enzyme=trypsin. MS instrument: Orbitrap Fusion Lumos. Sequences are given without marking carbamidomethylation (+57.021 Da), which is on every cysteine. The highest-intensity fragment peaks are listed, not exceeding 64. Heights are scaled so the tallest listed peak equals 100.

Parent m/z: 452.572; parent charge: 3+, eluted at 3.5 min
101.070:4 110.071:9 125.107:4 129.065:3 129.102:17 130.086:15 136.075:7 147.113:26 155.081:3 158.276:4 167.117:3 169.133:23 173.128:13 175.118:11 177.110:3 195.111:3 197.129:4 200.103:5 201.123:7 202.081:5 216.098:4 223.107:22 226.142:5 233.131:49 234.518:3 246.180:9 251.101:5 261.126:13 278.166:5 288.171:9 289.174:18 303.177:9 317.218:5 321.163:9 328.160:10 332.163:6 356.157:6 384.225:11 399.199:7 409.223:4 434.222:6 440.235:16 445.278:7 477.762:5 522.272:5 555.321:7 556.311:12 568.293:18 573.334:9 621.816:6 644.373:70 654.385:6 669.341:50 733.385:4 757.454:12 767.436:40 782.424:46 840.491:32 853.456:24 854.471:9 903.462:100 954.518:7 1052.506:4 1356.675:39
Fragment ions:
175.12 y1 +R
303.18 y2 +Q
440.24 y3 +H
568.29 y4 +Q
669.34 y5 +T
782.42 y6 +L
853.46 y7 +A
477.76 y8 2+ +T
621.82 y11 2+ +SSN
201.12 b2 +LS
173.13 a2
101.07 imm. Q
110.07 imm. H
Best hit: LSSNTALTQHQR
How sure: confident, 99%
Modified residues: none
Chemical formula: C55H94N20O20
Calculated mass: 1354.6953 Da
Cleavages seen: 10 of 11
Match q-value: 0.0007
Order taken from the database: S3-N4